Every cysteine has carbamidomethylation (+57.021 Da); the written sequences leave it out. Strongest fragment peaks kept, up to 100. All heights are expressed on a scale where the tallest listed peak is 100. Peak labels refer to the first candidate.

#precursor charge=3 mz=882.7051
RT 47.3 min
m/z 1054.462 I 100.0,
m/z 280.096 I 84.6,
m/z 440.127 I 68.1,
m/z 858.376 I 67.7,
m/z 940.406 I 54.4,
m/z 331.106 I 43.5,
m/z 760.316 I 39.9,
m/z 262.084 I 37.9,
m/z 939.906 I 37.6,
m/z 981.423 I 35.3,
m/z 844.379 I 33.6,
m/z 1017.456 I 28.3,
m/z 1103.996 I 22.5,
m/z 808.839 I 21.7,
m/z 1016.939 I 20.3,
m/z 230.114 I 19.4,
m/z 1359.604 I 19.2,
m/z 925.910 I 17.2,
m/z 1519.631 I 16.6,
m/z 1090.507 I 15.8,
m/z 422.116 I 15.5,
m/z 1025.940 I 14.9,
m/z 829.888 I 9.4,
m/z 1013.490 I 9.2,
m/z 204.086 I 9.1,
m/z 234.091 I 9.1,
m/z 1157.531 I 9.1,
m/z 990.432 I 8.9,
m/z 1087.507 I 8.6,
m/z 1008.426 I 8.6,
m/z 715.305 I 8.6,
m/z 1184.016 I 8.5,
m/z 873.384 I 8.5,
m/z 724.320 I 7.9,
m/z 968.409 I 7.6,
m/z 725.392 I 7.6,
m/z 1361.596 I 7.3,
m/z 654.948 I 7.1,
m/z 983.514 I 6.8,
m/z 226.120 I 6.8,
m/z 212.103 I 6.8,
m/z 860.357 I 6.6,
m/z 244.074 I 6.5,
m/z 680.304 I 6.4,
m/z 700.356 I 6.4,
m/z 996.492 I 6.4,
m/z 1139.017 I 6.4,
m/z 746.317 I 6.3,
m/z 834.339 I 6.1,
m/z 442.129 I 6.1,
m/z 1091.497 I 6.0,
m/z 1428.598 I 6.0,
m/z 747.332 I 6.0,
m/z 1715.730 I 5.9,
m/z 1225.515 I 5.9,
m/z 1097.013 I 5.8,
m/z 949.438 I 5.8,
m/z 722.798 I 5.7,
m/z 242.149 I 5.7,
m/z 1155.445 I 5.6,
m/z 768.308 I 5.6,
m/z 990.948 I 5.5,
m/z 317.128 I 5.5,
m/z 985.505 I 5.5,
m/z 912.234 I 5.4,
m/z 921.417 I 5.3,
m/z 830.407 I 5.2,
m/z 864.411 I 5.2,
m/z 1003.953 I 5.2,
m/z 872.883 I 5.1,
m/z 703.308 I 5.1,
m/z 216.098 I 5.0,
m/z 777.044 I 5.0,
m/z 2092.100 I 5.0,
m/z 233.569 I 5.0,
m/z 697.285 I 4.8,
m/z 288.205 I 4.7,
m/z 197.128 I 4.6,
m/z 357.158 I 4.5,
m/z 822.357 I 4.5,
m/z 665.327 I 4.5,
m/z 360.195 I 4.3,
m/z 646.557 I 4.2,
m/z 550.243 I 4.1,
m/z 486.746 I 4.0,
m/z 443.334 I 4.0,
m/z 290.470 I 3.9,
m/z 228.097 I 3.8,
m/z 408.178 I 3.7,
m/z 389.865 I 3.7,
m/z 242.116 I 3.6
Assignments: {"280.10": "y2 +TC", "440.13": "y3 +C", "768.31": "y7", "724.32": "b6", "949.44": "b8 +PQ", "1157.53": "b10 +HA", "1359.60": "b12 +SD", "680.30": "b12^2+", "1519.63": "b13 +C", "760.32": "b13^2+", "808.84": "b14^2+ +P", "1715.73": "b15 +V", "858.38": "b15^2+", "939.91": "b16^2+ +Y", "990.43": "b17^2+ +T", "1025.94": "b18^2+ +A", "1054.46": "b19^2+ +G", "1104.00": "b20^2+ +V", "1184.02": "b21^2+ +C", "262.08": "y2-H2O", "422.12": "y3-H2O", "981.42": "b17-H2O^2+", "1016.94": "b18-H2O^2+", "1225.52": "b22-H2O^2+", "197.13": "int. PV", "212.10": "int. TAG-H2O", "226.12": "int. PQ", "230.11": "int. TAG", "317.13": "int. GVC", "357.16": "int. CPV", "360.20": "int. PVY", "940.41": "b16^2+ M+1"}
What it could be:
  STYSERPQHASDCPVYTAGVCTC (confident)
Chemical formula: C108H164N32O40S3
Theoretical neutral mass: 2645.0945 Da
Precursor error: -0.4 ppm
Backbone bonds with an ion: 13 of 22
Source protein: Uncharacterized protein (GL50803_004692, A8BRD3)
Taxon: Giardia intestinalis
Peptide ends: one end was not made by the enzyme
Order not fixed by the main ion series: S1-R6, P7-Q8, H9-A10, S11-D12, T22-C23

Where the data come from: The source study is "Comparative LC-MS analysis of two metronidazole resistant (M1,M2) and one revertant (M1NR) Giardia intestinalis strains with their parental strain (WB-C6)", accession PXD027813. Sample species: Giardia lamblia ATCC 50803. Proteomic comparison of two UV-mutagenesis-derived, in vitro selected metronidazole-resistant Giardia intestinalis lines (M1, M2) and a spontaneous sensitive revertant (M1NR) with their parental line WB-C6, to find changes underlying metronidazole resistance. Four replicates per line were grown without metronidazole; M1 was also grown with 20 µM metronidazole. Conditions of this sample: material: trophozoite cells; medium: TYI-S-33; strain: WB-C6; genotype: parental, metronidazole sensitive. The digest was prepared with trypsin. Setup: Q Exactive Plus, HCD.